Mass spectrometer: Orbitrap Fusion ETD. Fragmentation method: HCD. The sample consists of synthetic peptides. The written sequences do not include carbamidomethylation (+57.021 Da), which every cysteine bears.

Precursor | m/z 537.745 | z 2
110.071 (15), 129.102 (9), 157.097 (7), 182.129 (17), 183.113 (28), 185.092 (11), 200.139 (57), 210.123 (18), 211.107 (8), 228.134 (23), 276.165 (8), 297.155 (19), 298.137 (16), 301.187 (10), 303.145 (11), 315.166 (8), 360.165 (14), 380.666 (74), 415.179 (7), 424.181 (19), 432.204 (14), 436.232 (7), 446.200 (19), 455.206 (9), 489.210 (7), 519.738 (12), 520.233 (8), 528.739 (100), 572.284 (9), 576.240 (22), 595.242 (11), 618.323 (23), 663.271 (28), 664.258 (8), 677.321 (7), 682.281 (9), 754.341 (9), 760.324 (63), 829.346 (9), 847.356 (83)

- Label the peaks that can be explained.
  528.739 p-H2O++
847.356 y8
380.666 y7++
760.324 y7
200.139 a2
663.271 y6
228.134 b2
576.240 y5
424.181 y8++
297.155 b3-H2O
446.200 b9-H2O++
210.123 b2-H2O
298.137 b3-NH3
110.071 immonium H
360.165 y3
185.092 internal-SP
303.145 y2
595.242 internal-PSSEGH
455.206 b9++
754.341 b8-H2O
829.346 y8-H2O
315.166 b3
211.107 b2-NH3
489.210 y4
415.179 y8-H2O++
157.097 internal-SP-CO

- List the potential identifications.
  QVSPSSEGHF 0.99

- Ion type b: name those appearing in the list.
  b2, b3 and b9.

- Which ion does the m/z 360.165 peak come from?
  That's y3 at m/z 360.165, in other words the last 3 residues (GHF), charge 1+.

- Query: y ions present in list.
  y2, y3, y4, y5, y6, y7 and y8.

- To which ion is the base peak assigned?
  The ion at m/z 528.739 is p-H2O++, corresponding to the whole peptide after loss of water.